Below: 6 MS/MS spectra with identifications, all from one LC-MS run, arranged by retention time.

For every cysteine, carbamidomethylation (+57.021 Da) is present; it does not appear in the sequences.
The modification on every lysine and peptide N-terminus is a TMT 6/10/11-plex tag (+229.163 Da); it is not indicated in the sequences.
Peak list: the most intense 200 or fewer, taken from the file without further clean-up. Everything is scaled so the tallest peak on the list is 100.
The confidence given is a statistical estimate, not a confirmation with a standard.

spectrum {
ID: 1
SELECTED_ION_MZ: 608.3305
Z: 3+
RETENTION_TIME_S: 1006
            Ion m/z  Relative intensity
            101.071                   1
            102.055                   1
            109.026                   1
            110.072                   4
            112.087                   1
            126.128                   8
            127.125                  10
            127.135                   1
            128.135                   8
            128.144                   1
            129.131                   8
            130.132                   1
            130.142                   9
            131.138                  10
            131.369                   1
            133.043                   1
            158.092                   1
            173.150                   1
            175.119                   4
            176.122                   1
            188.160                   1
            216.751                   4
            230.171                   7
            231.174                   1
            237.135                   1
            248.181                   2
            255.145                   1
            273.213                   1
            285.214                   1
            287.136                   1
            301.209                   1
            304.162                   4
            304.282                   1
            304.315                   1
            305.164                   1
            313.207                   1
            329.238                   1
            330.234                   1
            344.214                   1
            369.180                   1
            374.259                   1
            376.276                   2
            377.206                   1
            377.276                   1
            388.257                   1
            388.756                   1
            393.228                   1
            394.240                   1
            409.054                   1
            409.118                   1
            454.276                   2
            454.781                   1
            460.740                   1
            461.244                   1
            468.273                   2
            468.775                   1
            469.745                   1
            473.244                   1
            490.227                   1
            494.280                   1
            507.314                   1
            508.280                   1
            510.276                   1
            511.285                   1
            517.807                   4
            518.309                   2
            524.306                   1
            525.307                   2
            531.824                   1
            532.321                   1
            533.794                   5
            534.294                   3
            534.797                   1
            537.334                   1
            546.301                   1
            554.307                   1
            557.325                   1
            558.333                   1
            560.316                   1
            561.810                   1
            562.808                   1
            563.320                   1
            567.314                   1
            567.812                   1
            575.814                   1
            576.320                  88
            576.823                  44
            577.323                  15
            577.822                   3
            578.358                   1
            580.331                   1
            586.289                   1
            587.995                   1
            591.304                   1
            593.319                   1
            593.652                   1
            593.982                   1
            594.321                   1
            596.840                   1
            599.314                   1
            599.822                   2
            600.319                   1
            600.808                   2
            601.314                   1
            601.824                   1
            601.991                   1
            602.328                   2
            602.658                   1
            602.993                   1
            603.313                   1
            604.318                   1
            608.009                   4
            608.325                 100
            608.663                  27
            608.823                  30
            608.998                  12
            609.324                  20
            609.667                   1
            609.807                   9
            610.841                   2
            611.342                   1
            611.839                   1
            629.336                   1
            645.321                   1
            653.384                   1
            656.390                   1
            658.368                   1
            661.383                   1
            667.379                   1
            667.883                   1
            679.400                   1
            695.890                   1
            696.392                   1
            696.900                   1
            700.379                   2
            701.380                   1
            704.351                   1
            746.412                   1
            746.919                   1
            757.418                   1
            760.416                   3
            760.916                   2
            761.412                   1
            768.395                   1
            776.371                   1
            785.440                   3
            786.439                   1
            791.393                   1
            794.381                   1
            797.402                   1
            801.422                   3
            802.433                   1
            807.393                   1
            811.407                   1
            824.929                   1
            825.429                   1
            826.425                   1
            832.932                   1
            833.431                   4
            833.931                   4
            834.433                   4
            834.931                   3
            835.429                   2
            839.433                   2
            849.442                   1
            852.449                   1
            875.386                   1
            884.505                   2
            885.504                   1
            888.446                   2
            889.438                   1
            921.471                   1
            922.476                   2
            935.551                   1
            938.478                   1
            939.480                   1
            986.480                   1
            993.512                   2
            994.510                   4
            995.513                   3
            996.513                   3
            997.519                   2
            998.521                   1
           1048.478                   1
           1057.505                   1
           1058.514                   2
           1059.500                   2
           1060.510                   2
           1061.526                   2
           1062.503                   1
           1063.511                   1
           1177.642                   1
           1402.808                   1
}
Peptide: KSTCPSTLGEER
P(correct): 90%
Precursor error: +2.0 ppm
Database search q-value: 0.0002
What each peak is:
102.055,imm(E)
112.087,imm(R-NH3)
126.128,tag reporter
127.125,tag reporter
127.135,tag reporter
128.135,tag reporter
129.131,tag reporter
130.132,tag reporter
130.142,tag reporter
131.138,tag reporter
133.043,imm(C(cam))
158.092,y1-NH3
175.119,y1
176.122,y1 isotope
230.171,whole tag
231.174,whole tag isotope
287.136,y2-NH3
304.162,y2
305.164,y2 isotope
388.257,b3 2+
388.756,b3 2+ isotope
468.273,b4 2+
468.775,b4 2+ isotope
490.227,y4
508.280,b5-NH3 2+
560.316,b6 2+
586.289,y5-NH3
602.328,p-H2O 3+
602.658,p-H2O 3+ isotope
602.993,p-H2O 3+ 2nd isotope
603.313,y5
604.318,y5 isotope
610.841,b7 2+
611.342,b7 2+ isotope
611.839,b7 2+ 2nd isotope
658.368,b8-H2O 2+
667.379,b8 2+
667.883,b8 2+ isotope
695.890,b9 2+
696.392,b9 2+ isotope
696.900,b9 2+ 2nd isotope
704.351,y6
760.416,b10 2+
760.916,b10 2+ isotope
761.412,b10 2+ 2nd isotope
791.393,y7
824.929,b11 2+
825.429,b11 2+ isotope
888.446,y8
935.551,b4
1048.478,y9

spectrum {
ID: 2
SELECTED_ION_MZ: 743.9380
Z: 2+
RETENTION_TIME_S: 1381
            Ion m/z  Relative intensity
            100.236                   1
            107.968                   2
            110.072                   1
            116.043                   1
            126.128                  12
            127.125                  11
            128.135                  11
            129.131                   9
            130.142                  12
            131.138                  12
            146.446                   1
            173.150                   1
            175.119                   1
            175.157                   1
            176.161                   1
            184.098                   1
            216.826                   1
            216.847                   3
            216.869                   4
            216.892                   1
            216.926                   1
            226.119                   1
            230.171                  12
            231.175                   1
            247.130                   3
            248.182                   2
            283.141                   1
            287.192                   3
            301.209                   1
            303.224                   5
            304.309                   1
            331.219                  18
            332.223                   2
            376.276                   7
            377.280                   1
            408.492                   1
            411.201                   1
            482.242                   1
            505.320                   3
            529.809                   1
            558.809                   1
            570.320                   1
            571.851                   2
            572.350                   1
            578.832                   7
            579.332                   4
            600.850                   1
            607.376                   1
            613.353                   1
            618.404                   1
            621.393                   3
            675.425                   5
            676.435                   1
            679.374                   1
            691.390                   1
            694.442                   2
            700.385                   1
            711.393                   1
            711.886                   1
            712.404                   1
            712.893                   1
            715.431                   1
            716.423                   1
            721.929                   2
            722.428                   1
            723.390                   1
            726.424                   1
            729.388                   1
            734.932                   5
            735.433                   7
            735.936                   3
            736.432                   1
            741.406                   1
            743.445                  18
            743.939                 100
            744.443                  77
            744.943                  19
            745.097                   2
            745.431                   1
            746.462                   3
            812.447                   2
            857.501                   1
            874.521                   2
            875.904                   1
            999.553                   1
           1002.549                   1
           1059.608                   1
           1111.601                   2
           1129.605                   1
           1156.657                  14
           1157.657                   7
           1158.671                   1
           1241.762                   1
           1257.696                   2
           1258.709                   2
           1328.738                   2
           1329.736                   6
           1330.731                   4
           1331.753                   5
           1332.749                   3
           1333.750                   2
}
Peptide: TPGQQAGLEK
P(correct): 99%
Precursor error: +3.9 ppm
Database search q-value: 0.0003
What each peak is:
126.128,tag reporter
127.125,tag reporter
128.135,tag reporter
129.131,tag reporter
130.142,tag reporter
131.138,tag reporter
230.171,whole tag
231.175,whole tag isotope
283.141,int. PGQ
303.224,a1
331.219,b1
332.223,b1 isotope
376.276,y1
377.280,y1 isotope
411.201,int. PGQQ
505.320,y2
570.320,y9-NH3 2+
578.832,y9 2+
579.332,y9 2+ isotope
613.353,b4
618.404,y3
675.425,y4
676.435,y4 isotope
734.932,p-H2O 2+
735.433,p-H2O 2+ isotope
735.936,p-H2O 2+ 2nd isotope
736.432,p-H2O 2+ 3rd isotope
741.406,b5
743.939,p 2+
744.443,p 2+ isotope
744.943,p 2+ 2nd isotope
746.462,y5
812.447,b6
857.501,y6-NH3
874.521,y6
1059.608,y8
1111.601,b9
1156.657,y9
1157.657,y9 isotope
1158.671,y9 2nd isotope

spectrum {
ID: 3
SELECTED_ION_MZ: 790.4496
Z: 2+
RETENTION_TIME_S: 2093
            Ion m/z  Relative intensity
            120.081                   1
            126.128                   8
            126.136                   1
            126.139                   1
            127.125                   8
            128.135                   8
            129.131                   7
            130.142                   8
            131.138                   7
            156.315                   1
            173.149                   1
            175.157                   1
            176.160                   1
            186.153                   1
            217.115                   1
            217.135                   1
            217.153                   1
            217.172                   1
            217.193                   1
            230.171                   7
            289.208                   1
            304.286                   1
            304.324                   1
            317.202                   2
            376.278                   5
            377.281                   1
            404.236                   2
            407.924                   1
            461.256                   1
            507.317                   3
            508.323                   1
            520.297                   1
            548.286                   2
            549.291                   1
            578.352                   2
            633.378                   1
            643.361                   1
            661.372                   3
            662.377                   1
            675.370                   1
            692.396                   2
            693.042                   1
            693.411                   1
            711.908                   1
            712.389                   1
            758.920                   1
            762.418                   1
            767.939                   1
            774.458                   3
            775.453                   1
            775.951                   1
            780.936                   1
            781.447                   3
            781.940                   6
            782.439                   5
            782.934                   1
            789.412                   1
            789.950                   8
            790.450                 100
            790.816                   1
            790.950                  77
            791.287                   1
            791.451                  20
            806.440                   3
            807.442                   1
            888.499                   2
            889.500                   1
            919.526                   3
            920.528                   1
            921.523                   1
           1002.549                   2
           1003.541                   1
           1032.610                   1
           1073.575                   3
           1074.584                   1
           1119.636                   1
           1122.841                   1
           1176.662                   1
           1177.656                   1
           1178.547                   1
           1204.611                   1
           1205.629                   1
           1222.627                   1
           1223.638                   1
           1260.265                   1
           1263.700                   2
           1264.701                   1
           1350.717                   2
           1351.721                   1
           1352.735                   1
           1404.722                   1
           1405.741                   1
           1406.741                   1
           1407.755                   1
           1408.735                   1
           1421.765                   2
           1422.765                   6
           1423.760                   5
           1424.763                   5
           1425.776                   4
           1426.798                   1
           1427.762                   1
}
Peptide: SSGSLLNNAMK
P(correct): 99%
Precursor error: +2.6 ppm
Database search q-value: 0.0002
What each peak is:
126.128,tag reporter
126.136,tag reporter
127.125,tag reporter
128.135,tag reporter
129.131,tag reporter
130.142,tag reporter
131.138,tag reporter
230.171,whole tag
289.208,a1
317.202,b1
376.278,y1
377.281,y1 isotope
404.236,b2
461.256,b3
507.317,y2
508.323,y2 isotope
520.297,a4
548.286,b4
549.291,b4 isotope
578.352,y3
633.378,a5
643.361,b5-H2O
661.372,b5
662.377,b5 isotope
675.370,y4-NH3
692.396,y4
774.458,b6
781.447,p-H2O 2+
781.940,p-NH3 2+
782.439,p-NH3 2+ isotope
782.934,p-NH3 2+ 2nd isotope
790.450,p 2+
790.950,p 2+ isotope
791.451,p 2+ 2nd isotope
806.440,y5
807.442,y5 isotope
888.499,b7
889.500,b7 isotope
919.526,y6
920.528,y6 isotope
921.523,y6 2nd isotope
1002.549,b8
1032.610,y7
1073.575,b9
1074.584,b9 isotope
1119.636,y8
1176.662,y9
1177.656,y9 isotope
1204.611,b10
1263.700,y10
1264.701,y10 isotope

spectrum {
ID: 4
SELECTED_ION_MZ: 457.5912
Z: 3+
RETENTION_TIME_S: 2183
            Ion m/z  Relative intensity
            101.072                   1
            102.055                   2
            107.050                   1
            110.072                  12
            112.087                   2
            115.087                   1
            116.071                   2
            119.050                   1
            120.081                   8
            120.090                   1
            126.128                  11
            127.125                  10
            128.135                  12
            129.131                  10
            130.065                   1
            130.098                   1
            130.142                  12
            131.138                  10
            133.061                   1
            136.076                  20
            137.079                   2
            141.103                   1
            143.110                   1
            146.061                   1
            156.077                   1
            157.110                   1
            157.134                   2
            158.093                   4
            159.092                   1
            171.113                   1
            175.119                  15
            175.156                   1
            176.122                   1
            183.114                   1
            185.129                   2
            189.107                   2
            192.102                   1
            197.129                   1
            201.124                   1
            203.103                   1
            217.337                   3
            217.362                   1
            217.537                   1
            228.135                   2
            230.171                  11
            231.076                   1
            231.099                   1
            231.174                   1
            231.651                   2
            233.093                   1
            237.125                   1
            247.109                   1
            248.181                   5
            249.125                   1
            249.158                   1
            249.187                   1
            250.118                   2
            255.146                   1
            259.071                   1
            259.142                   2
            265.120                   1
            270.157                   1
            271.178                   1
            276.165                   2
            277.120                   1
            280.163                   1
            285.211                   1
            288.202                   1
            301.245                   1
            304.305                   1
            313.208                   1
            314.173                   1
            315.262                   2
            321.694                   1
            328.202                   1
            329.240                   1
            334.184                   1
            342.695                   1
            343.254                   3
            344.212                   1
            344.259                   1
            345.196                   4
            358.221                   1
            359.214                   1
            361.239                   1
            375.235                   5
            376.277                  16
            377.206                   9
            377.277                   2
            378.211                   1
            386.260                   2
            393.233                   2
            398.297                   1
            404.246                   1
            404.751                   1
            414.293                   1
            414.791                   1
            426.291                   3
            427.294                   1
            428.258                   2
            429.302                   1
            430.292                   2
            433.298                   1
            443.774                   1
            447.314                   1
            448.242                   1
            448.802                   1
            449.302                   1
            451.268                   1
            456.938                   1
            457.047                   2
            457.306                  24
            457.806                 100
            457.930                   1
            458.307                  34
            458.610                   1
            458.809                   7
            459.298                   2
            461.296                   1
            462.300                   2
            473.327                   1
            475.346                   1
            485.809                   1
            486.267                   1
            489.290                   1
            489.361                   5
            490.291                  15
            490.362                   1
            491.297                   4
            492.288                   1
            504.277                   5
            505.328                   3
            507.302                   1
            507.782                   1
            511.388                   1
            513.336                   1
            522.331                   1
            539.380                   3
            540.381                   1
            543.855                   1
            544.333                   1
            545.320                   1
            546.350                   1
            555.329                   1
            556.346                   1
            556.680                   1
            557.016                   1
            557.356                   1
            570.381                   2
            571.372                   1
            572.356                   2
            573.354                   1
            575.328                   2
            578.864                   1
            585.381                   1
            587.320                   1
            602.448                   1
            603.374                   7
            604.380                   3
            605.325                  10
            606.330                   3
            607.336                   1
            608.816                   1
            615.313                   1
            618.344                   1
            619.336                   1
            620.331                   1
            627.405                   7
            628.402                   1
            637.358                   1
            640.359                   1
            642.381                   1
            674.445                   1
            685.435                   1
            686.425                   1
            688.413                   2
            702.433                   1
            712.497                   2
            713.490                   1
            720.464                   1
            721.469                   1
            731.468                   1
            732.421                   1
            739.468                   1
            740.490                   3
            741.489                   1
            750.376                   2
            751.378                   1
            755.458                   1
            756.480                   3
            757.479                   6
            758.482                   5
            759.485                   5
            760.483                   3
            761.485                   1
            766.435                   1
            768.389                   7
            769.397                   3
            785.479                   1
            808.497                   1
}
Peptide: M[Oxidation]LLYTEVTR
P(correct): 99%
Precursor error: +2.9 ppm
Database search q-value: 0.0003
What each peak is:
102.055,imm(E)
112.087,imm(R-NH3)
126.128,tag reporter
127.125,tag reporter
128.135,tag reporter
129.131,tag reporter
130.142,tag reporter
131.138,tag reporter
136.076,imm(Y)
137.079,imm(Y) isotope
157.110,y1-H2O
158.093,y1-NH3
175.119,y1
176.122,y1 isotope
230.171,whole tag
231.174,whole tag isotope
259.142,y2-NH3
276.165,y2
375.235,y3
377.206,b1
378.211,b1 isotope
426.291,b2-CH4SO
427.294,b2-CH4SO isotope
462.300,a2
486.267,y4-H2O
490.291,b2
491.297,b2 isotope
504.277,y4
587.320,y5-H2O
603.374,b3
604.380,b3 isotope
605.325,y5
606.330,y5 isotope
607.336,y5 2nd isotope
750.376,y6-H2O
751.378,y6-H2O isotope
766.435,b4
768.389,y6
769.397,y6 isotope

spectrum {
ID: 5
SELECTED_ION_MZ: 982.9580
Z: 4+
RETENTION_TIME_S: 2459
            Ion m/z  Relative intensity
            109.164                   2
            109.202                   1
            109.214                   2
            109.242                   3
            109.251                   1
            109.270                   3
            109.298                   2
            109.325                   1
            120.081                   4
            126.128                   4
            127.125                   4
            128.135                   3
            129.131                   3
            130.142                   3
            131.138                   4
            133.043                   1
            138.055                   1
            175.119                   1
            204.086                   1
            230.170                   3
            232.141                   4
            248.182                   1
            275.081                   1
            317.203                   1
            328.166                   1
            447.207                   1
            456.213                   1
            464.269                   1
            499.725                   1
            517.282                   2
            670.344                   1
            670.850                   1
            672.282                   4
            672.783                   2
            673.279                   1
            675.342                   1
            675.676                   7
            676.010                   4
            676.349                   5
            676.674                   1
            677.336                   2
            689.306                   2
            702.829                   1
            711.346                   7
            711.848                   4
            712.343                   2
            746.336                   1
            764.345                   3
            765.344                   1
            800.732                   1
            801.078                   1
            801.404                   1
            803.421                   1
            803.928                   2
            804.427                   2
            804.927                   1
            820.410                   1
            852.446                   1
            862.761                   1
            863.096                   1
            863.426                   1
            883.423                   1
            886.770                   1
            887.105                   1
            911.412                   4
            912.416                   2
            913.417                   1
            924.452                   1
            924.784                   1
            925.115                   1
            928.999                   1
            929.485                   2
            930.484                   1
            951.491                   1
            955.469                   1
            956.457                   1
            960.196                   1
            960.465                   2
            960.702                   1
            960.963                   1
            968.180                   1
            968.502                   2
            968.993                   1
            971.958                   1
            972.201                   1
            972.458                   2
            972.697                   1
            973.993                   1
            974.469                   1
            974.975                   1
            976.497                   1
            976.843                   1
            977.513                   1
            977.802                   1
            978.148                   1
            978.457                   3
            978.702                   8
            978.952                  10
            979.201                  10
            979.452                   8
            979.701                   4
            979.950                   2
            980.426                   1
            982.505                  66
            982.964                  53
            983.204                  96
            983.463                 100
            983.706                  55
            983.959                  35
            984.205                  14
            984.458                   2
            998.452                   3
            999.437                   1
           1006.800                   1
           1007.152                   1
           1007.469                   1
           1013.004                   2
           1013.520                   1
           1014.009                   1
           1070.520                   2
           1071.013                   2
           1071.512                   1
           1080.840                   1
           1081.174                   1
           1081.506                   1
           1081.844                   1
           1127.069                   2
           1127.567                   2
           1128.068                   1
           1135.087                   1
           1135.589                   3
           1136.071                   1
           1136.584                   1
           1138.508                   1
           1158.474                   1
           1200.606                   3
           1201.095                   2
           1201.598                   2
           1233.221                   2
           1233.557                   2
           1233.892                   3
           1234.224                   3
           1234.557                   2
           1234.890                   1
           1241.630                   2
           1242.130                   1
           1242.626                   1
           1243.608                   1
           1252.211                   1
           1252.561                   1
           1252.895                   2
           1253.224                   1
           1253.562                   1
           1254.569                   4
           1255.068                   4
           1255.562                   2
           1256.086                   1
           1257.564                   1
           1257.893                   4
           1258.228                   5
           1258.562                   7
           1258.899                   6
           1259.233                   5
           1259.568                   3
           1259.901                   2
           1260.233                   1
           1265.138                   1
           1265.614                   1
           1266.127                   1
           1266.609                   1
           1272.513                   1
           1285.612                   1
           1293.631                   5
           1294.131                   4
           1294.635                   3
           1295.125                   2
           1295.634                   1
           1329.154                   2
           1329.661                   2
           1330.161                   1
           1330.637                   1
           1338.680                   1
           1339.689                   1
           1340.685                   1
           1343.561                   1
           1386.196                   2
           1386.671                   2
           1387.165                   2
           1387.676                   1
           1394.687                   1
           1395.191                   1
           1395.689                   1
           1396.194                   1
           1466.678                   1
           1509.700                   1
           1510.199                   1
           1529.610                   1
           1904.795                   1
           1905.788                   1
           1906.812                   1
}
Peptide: GTECSFSCNAGEFLDMKDQSCKPCAEGR
P(correct): 99%
Precursor error: +2.6 ppm
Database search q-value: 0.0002
What each peak is:
120.081,imm(F)
126.128,tag reporter
127.125,tag reporter
128.135,tag reporter
129.131,tag reporter
130.142,tag reporter
131.138,tag reporter
133.043,imm(C(cam))
175.119,y1
230.170,whole tag
232.141,y2
275.081,int. CN
517.282,b3
672.282,y6-NH3
675.676,y13 3+
676.010,y13 3+ isotope
676.349,y13 3+ 2nd isotope
689.306,y6
702.829,y10-NH3 2+
711.346,y10 2+
711.848,y10 2+ isotope
712.343,y10 2+ 2nd isotope
746.336,b5-H2O
764.345,b5
765.344,b5 isotope
800.732,y16 3+
862.761,y18 3+
863.096,y18 3+ isotope
863.426,y18 3+ 2nd isotope
883.423,a6
911.412,b6
912.416,b6 isotope
913.417,b6 2nd isotope
924.452,y20 3+
924.784,y20 3+ isotope
925.115,y20 3+ 2nd isotope
977.802,y21 3+
978.457,p-H2O 4+
978.702,p-NH3 4+
978.952,p-NH3 4+ isotope
979.201,p-NH3 4+ 2nd isotope
979.452,p-NH3 4+ 3rd isotope
980.426,b7-H2O
998.452,b7
1006.800,y22 3+
1013.004,y13 2+
1070.520,y14 2+
1071.013,y14 2+ isotope
1071.512,y14 2+ 2nd isotope
1080.840,b22 3+
1081.174,b22 3+ isotope
1081.506,b22 3+ 2nd isotope
1081.844,b22 3+ 3rd isotope
1127.069,y15 2+
1127.567,y15 2+ isotope
1128.068,y15 2+ 2nd isotope
1158.474,b8
1200.606,y16 2+
1233.221,b26 3+
1233.557,b26 3+ isotope
1233.892,b26 3+ 2nd isotope
1234.224,b26 3+ 3rd isotope
1252.211,b27 3+
1254.569,b18 2+
1255.068,b18 2+ isotope
1255.562,b18 2+ 2nd isotope
1265.138,y17 2+
1272.513,b9
1293.631,y9
1294.635,y9 isotope
1295.634,y9 2nd isotope
1329.154,y19 2+
1329.661,y19 2+ isotope
1330.161,y19 2+ 2nd isotope
1343.561,b10
1386.196,y20 2+
1509.700,y22 2+
1510.199,y22 2+ isotope
1529.610,b12
1904.795,b15
1905.788,b15 isotope

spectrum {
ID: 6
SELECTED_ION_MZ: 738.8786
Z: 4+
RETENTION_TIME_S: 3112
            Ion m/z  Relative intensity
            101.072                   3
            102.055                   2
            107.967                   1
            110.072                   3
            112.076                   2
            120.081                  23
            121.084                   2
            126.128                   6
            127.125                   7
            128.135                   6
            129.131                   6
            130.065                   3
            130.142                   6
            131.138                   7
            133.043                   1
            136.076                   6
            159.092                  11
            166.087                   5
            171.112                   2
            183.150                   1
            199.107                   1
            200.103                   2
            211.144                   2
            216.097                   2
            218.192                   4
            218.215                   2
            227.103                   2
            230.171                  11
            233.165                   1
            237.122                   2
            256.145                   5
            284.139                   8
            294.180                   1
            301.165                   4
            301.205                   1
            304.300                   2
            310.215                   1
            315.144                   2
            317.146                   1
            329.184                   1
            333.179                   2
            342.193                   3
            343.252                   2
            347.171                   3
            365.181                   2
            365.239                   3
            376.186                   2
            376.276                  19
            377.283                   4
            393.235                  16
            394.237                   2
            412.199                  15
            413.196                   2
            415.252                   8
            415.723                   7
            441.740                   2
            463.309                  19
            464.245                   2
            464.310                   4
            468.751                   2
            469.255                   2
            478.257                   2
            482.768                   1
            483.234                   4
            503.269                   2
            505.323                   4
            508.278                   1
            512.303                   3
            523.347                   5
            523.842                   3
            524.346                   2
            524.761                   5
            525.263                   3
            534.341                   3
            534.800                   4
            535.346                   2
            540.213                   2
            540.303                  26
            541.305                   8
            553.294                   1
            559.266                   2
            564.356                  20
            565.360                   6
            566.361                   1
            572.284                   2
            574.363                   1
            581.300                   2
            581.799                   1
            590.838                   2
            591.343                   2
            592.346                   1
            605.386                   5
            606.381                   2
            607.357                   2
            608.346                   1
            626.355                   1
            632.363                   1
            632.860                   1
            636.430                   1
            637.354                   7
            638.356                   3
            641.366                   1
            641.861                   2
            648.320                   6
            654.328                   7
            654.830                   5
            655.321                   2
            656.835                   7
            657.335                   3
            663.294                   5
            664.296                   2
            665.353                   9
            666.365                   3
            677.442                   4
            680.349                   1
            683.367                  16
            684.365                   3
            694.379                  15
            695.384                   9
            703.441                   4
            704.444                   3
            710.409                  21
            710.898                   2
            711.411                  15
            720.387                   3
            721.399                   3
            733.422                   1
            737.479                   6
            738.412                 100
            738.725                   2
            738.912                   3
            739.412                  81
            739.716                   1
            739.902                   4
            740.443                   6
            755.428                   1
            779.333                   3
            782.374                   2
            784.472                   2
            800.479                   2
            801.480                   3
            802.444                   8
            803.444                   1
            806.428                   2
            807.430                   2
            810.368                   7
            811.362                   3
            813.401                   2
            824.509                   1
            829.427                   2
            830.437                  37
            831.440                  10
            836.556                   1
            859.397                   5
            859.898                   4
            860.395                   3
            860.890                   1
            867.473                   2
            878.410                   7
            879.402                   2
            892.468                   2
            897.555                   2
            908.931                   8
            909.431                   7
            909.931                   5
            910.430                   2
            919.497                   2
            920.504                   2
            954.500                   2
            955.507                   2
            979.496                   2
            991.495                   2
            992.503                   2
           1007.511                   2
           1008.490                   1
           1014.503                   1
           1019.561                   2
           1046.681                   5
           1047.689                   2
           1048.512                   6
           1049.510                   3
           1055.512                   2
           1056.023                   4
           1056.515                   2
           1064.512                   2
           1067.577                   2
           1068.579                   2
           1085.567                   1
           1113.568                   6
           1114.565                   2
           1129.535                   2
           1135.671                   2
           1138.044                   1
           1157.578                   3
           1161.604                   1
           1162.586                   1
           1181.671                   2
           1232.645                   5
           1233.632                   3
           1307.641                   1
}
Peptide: DFDDGVLGLAWVGAPSGSSGGICEK
P(correct): 90%
Precursor error: +3.8 ppm
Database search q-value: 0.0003
What each peak is:
102.055,imm(E)
120.081,imm(F)
121.084,imm(F) isotope
126.128,tag reporter
127.125,tag reporter
128.135,tag reporter
129.131,tag reporter
130.142,tag reporter
131.138,tag reporter
133.043,imm(C(cam))
159.092,imm(W)
230.171,whole tag
333.179,y3 2+
376.276,y1
377.283,y1 isotope
505.323,y2
524.761,y8-H2O 2+
525.263,y8-H2O 2+ isotope
648.320,y3-NH3
654.328,y11 2+
654.830,y11 2+ isotope
665.353,y3
779.333,b5
878.410,b6
892.468,y6
979.496,y7
991.495,b7
992.503,b7 isotope
1048.512,b8
1049.510,b8 isotope
1161.604,b9
1232.645,b10
1307.641,y11

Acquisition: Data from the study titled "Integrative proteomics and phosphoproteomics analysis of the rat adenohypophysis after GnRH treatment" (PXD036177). The sample analysed here came from Rattus norvegicus. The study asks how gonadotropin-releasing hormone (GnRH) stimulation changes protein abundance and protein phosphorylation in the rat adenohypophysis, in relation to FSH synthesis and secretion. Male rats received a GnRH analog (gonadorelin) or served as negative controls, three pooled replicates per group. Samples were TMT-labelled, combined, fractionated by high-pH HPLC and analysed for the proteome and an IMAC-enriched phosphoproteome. Conditions of this sample: material: adenohypophysis; multiplexed conditions: negative control and GnRH (gonadorelin) treated. Peptides were produced with trypsin as the protease. Spectra from Q Exactive HF, fragmentation method HCD.